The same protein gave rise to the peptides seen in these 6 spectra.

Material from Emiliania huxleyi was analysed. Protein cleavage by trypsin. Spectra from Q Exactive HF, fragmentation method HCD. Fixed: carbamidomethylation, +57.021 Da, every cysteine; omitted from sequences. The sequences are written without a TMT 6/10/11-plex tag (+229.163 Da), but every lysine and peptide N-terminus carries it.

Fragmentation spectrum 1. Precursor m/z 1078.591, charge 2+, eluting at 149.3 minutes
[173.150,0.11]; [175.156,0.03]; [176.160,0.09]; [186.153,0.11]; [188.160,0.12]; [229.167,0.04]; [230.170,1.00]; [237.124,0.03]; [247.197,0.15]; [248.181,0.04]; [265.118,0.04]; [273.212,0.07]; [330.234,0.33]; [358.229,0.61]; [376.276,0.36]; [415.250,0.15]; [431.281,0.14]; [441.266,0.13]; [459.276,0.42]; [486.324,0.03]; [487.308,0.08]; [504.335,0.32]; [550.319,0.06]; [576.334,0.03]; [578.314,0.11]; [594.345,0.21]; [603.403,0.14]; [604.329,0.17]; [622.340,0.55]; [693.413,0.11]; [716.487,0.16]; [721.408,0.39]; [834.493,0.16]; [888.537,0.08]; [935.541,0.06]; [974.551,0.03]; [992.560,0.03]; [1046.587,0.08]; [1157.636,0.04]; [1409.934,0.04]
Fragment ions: 230.170 -> tag ion; 358.229 -> b1; 622.340 -> b3; 459.276 -> b2; 721.408 -> b4; 376.276 -> y1; 330.234 -> a1; 504.335 -> y2; 594.345 -> a3; 604.329 -> b3-H2O; 716.487 -> y4; 834.493 -> b5; 431.281 -> a2; 603.403 -> y3; 441.266 -> b2-H2O; 693.413 -> a4; 1046.587 -> parent-CH4SO^2+; 888.537 -> y6; 487.308 -> y2-NH3; 935.541 -> b6; 265.118 -> int TY; 1157.636 -> y9-CH4SO; 992.560 -> b7; 486.324 -> y2-H2O; 237.124 -> int TY-CO; 974.551 -> b7-H2O
Sequence: QTYVLTGM[Oxidation]EGDLVQK (confidence 99%)

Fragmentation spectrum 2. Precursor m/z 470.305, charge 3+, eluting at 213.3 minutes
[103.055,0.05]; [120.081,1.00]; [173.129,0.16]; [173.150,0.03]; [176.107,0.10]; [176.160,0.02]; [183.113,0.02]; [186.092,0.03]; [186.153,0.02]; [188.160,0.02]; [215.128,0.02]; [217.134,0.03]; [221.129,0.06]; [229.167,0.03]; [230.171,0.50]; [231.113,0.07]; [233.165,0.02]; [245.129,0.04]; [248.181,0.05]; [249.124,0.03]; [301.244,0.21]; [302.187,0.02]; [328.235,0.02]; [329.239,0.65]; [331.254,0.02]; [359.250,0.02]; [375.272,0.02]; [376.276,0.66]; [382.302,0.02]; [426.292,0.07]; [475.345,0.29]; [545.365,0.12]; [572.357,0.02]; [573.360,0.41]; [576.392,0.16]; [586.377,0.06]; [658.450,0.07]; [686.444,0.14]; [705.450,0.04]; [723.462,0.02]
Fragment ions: 120.081 -> F immonium; 376.276 -> y1; 329.239 -> b1; 230.171 -> tag ion; 573.360 -> b3; 475.345 -> y2; 301.244 -> a1; 576.392 -> y3; 686.444 -> b4; 545.365 -> a3; 426.292 -> b2; 231.113 -> int FT-H2O; 658.450 -> a4; 221.129 -> int FT-CO; 245.129 -> int PF; 705.450 -> y4-H2O; 217.134 -> int PF-CO; 249.124 -> int FT; 359.250 -> y1-NH3; 723.462 -> y4
Sequence: VPFLFTVK (confidence 99%)

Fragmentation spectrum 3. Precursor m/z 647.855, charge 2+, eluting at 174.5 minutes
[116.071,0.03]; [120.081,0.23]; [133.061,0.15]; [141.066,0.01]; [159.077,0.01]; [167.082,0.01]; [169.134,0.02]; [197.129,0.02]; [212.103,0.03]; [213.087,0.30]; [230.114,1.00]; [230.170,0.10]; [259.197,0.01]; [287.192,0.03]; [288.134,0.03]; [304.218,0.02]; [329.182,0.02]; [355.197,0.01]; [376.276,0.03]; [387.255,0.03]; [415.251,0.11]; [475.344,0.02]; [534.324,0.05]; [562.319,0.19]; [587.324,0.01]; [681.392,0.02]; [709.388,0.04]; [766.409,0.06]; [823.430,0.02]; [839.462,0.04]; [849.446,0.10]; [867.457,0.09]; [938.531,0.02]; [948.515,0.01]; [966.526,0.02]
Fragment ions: 230.114 -> y2; 213.087 -> y2-NH3; 120.081 -> F immonium; 562.319 -> b3; 133.061 -> y1; 415.251 -> b2; 849.446 -> b6-H2O; 230.170 -> tag ion; 867.457 -> b6; 766.409 -> b5; 534.324 -> a3; 839.462 -> a6; 709.388 -> b4; 387.255 -> a2; 287.192 -> b1; 212.103 -> y2-H2O; 329.182 -> y3; 197.129 -> int VP; 681.392 -> a4; 966.526 -> b7; 169.134 -> int VP-CO; 938.531 -> a7; 141.066 -> int GT-H2O; 159.077 -> int GT; 259.197 -> a1; 948.515 -> b7-H2O
Sequence: GQFFGTVVPN (confidence 99%)

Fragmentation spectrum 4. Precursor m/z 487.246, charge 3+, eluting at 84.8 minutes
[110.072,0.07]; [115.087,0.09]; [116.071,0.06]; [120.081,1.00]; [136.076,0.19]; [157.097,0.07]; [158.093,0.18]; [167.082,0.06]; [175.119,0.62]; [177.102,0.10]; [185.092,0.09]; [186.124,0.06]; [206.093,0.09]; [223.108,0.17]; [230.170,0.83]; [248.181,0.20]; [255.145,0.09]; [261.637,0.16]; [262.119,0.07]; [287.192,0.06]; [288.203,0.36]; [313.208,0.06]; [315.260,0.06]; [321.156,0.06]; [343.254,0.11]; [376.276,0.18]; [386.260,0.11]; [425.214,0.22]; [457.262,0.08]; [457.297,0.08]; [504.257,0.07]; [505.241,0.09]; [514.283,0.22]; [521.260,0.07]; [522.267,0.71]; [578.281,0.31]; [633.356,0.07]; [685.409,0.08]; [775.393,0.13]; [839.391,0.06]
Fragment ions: 120.081 -> F immonium; 230.170 -> tag ion; 522.267 -> y4; 175.119 -> y1; 578.281 -> b4; 514.283 -> b4-CH4SO; 425.214 -> y3; 136.076 -> Y immonium; 158.093 -> y1-NH3; 261.637 -> y4^2+; 775.393 -> b6-CH4SO; 505.241 -> y4-NH3; 185.092 -> int PS; 457.262 -> b3-CH4SO; 521.260 -> b3; 262.119 -> int FN; 504.257 -> y4-H2O; 157.097 -> int PS-CO; 321.156 -> y2-NH3; 167.082 -> int PS-H2O; 839.391 -> b6
Sequence: M[Oxidation]SGGFNVPSYR (confidence 99%)

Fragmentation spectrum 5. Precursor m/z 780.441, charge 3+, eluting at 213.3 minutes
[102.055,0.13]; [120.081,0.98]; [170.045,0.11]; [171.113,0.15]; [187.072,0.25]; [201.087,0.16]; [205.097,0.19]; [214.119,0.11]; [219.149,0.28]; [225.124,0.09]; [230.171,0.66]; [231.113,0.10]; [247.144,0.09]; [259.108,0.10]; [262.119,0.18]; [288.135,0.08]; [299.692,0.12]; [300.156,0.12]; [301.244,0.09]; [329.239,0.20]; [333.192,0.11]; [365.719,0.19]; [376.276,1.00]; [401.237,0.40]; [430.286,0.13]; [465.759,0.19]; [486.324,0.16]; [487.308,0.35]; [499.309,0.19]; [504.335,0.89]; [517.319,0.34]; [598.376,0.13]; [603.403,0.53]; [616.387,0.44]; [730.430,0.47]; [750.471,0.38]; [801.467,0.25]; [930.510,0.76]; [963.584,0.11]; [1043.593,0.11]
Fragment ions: 376.276 -> y1; 120.081 -> F immonium; 504.335 -> y2; 930.510 -> b7; 230.171 -> tag ion; 603.403 -> y3; 730.430 -> b5; 616.387 -> b4; 750.471 -> y4; 487.308 -> y2-NH3; 517.319 -> b3; 219.149 -> int VF-CO; 187.072 -> int GE; 801.467 -> b6; 329.239 -> b1; 499.309 -> b3-H2O; 205.097 -> int FG; 262.119 -> int FGG; 201.087 -> int AE; 486.324 -> y2-H2O; 171.113 -> int LG; 598.376 -> b4-H2O; 430.286 -> b2; 102.055 -> E immonium; 300.156 -> int ELG; 1043.593 -> b8; 963.584 -> y7; 214.119 -> int VN; 247.144 -> int VF; 301.244 -> a1
Sequence: VTSVNAELGEFGGVFVQK (confidence 99%)

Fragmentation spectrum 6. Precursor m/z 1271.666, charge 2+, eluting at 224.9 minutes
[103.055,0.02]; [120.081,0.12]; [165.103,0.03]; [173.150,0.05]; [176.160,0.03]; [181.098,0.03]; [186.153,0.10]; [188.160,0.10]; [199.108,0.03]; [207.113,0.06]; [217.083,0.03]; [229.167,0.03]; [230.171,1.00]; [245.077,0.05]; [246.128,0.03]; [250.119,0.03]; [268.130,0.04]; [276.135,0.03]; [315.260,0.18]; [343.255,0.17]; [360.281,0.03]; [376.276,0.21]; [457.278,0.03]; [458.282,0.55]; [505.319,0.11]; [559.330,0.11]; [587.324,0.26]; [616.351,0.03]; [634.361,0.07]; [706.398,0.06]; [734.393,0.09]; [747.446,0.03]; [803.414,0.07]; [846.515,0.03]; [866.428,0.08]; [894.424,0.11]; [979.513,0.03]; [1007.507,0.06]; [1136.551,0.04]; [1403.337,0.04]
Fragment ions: 230.171 -> tag ion; 458.282 -> b2; 587.324 -> b3; 376.276 -> y1; 315.260 -> a1; 343.255 -> b1; 120.081 -> F immonium; 505.319 -> y2; 894.424 -> b5; 559.330 -> a3; 734.393 -> b4; 866.428 -> a5; 634.361 -> y3; 706.398 -> a4; 1007.507 -> b6; 245.077 -> int DE; 1136.551 -> b7; 979.513 -> a6; 276.135 -> int FQ; 846.515 -> y5; 181.098 -> int PT-H2O; 747.446 -> y4; 217.083 -> int DE-CO; 616.351 -> y3-H2O; 199.108 -> int PT
Sequence: IDEFCLEPTSFQVLEEK (confidence 99%)

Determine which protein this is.
Oxygen-evolving enhancer protein 1 of photosystem II (PSBO_2, R1D369).

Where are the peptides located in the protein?
IDEFCLEPTSFQVLEEK (105-121), QTYVLTGMEGDLVQK (140-154), VPFLFTVK (181-188), MSGGFNVPSYR (207-217), VTSVNAELGEFGGVFVQK (269-286), GQFFGTVVPN (305-314).

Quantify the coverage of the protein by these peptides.
Of 314 residues, they cover 79 (25%).